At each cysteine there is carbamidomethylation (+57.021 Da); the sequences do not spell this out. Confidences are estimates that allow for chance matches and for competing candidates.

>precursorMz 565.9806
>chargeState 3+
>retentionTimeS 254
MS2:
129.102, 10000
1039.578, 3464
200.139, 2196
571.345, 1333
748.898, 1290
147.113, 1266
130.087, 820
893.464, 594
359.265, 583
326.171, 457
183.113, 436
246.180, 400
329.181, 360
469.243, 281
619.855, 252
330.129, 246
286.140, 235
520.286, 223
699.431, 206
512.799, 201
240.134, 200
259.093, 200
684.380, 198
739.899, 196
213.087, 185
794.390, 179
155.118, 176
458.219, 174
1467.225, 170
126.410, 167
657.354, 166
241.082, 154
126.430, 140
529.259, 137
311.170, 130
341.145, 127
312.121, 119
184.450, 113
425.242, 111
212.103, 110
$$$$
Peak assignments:
- y1-H2O, 129.102
- y1-NH3, 130.087
- y1, 147.113
- b2-NH3, 183.113
- b2, 200.139
- internal PN, 212.103
- internal PD, 213.087
- internal Q[Deamidated]E-H2O, 241.082
- y2, 246.180
- internal Q[Deamidated]E, 259.093
- b3-H2O, 311.170
- internal Q[Deamidated]EA-H2O, 312.121
- internal PDL, 326.171
- b3, 329.181
- internal Q[Deamidated]EA, 330.129
- internal PNE, 341.145
- y3, 359.265
- b4, 458.219
- y9^2, 520.286
- b5, 529.259
- y5, 571.345
- y11^2, 619.855
- b6, 657.354
- y12^2, 684.380
- y6, 699.431
- y13-H2O^2, 739.899
- y13^2, 748.898
- y9, 1039.578
Peptide call: AKQ[Deamidated]EAKPNEKPDLVK
How sure: very strong, 99%
Modifications: deamidation on Q3; Calculated monoisotopic mass: 1694.9203 Da; Precursor error: -0.2 ppm; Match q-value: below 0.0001; Protein match: 40S ribosomal protein S15 (SMACR_00248, A0A8S9A7A4); Observed mass: 1694.920 Da

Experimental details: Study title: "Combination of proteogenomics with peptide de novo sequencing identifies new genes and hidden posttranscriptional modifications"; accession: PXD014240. The sample originates from Sordaria macrospora. Recorded for this sample: strain: R19027 (wild type); genotype: wild type; genome: PRJNA391581; material: mycelium; time: 7 days; medium: BMM liquid medium; method: trypsin digestion, pH 8. Proteolysis: trypsin.